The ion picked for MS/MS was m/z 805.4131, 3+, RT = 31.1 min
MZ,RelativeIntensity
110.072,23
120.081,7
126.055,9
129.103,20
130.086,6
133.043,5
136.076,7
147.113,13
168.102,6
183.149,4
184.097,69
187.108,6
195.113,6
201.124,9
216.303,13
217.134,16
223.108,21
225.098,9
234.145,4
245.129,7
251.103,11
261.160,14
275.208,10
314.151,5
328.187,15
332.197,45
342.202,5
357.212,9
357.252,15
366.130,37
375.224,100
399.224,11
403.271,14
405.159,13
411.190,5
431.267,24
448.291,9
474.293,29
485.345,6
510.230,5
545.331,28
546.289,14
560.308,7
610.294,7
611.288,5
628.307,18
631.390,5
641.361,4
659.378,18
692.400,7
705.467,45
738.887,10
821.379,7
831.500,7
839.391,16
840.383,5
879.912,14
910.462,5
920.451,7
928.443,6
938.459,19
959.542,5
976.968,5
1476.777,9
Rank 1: HSIGDTK(succ)VPFC(cam)LQSC(cam)VKPLK, probability 90%
Monoisotopic mass: 2413.2134 Da
Mass error: +1.7 ppm
Bond coverage: 9 of 19
Protein's organism: Mus musculus
Neutral mass: 2413.217 Da
Order not shown by the fragments: H1-S2, I3-D5, P9-L12, Q13-V16, P18-L19
Fragment matches:
imm(H)	110.072
imm(F)	120.081
y1-H2O+	129.103
y1-NH3+	130.086
imm(C(cam))	133.043
y1+	147.113
b2+	225.098
y3+	357.252
b7-H2O++	411.190
y4+	485.345
b5+	510.230
b6+	611.288
y12++	738.887
b7-H2O+	821.379
b7+	839.391
a8+	910.462
b8-H2O+	920.451
b8+	938.459
y8+	959.542
y12+	1476.777

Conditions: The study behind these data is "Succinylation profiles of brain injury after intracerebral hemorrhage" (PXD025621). The biological source of the sample is Mus musculus. The sample: strain: C57BL/6; material: brain tissue; treatment: sham (saline injection); time: 3 days after surgery; extract: succinyllysine-enriched peptides. The proteins had been digested by trypsin. The instrument was Q Exactive HF, and the fragmentation method was HCD.